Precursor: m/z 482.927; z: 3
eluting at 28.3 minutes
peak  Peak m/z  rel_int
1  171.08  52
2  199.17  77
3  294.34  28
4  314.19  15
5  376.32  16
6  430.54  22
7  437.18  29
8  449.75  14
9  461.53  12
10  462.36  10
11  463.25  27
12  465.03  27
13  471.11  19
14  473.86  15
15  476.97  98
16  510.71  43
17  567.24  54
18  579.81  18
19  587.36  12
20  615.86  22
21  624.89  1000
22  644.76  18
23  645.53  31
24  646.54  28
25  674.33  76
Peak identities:
171.08	a2
199.17	b2
314.19	b3
376.32	y1
437.18	y6^2+
463.25	y2
476.97	precursor-18^3+
510.71	y7^2+
567.24	y8^2+
615.86	y9-18^2+
624.89	y9^2+
674.33	y10^2+
Likeliest peptide: VVDLM[+15.9949]AHMASK[+229.1629]
Confidence in the match: high
Not ruled out: VVDLMAHM[+15.9949]ASK[+229.1629] (very low)
The doubt is over which residue is modified.
PTMs: oxidation on M5 and a TMT 6/10/11-plex tag on K11
Elemental formula: C59[13C]4H108N15[15N]O18S2
Theoretical neutral mass: 1445.7573 Da
Matched intensity: 86%
Bonds covered: 7 of 10
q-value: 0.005
Organism: Homo sapiens
Observed mass: 1445.759 Da
Residues whose order the peaks leave open: A6-A9

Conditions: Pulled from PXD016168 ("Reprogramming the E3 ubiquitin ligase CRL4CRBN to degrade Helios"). Source species: Homo sapiens. Experimental condition: run type: fraction series; strain: Jurkat; material: cells; health: T-cell acute lymphoblastic leukemia cell line; time: 4 hours; tmt channels: vehicle (DMSO) x3, ALV1 1 µM, ALV2 1 µM; fraction: 2. The digestion used trypsin. For these measurements the instrument was Orbitrap Fusion Lumos and fragmentation was done by CID. The fragment scans are low resolution (about ±0.5 m/z).